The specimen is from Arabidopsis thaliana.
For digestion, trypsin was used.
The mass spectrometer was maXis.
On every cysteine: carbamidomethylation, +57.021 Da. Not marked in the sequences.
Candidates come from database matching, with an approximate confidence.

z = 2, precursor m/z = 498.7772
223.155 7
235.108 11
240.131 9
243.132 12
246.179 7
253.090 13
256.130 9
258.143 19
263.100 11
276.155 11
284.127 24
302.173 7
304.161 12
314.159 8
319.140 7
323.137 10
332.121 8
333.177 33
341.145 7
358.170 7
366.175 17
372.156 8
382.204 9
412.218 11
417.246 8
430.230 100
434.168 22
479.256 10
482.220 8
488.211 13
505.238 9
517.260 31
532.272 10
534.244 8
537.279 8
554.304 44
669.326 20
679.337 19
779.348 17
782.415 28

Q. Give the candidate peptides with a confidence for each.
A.
- TILDHLER: firm, 99%

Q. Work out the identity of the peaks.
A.
* 304.161 = y2
* 417.246 = y3
* 537.279 = y4-NH3
* 554.304 = y4
* 669.326 = y5
* 782.415 = y6

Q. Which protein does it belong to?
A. (thale cress) hypothetical protein (AT9943_LOCUS19641, A0A7G2F972), residues 470 to 477 (other genes whose proteins hold it: 4).